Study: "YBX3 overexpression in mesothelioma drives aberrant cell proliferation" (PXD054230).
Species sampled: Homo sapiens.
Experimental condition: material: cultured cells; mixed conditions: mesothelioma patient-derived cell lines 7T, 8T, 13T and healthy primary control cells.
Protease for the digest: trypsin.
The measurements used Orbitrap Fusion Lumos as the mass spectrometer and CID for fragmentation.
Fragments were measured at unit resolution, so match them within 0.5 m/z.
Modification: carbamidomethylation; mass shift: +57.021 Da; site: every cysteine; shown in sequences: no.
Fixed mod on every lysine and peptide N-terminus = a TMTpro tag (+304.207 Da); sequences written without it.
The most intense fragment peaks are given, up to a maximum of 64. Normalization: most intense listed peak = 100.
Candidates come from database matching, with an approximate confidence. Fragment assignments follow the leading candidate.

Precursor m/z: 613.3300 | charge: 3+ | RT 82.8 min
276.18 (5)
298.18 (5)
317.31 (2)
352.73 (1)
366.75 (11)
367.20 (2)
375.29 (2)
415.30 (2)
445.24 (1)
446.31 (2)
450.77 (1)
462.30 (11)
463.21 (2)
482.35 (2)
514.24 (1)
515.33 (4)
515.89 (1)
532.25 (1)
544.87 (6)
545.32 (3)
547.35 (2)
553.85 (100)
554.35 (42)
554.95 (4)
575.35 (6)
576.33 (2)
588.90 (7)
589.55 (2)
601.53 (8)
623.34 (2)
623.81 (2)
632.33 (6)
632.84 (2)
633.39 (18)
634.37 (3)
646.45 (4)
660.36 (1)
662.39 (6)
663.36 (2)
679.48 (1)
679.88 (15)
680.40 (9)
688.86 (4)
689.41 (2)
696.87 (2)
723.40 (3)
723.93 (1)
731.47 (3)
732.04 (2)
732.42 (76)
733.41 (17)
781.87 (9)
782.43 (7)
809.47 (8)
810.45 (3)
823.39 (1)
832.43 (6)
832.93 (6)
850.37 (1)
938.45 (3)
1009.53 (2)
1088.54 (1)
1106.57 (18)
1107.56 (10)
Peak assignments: y2 +TR = 276.18; y3 +W = 462.30; y4 +I = 575.35; y5 +S = 662.39; y6 +F = 809.47; y7 +E = 938.45; y8 +A = 1009.53; y9 +P = 1106.57; y9++ = 553.85; y13++ = 732.04; b4 = 633.39; b5 +V = 732.42; b5++ = 366.75; b8++ +PAE = 515.33; b9++ +F = 588.90; b11++ +SI = 688.86; b12++ +W = 781.87; b13++ +T = 832.43; b11-H2O++ = 679.88; y3 iso1 = 463.21; b4 iso1 = 634.37; y5 iso1 = 663.36; b5 iso1 = 733.41; y6 iso1 = 810.45; y9 iso1 = 1107.56
Best candidate: AEAGVPAEFSIWTR
Probability: 0.99
Alternative assignments: nothing close
Elemental formula: C78[13C]7H129N19[15N]2O24 | Calculated monoisotopic mass: 1836.9695 Da | Intensity explained: 70% | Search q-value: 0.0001 | Organism: Homo sapiens | Observed mass: 1836.968 Da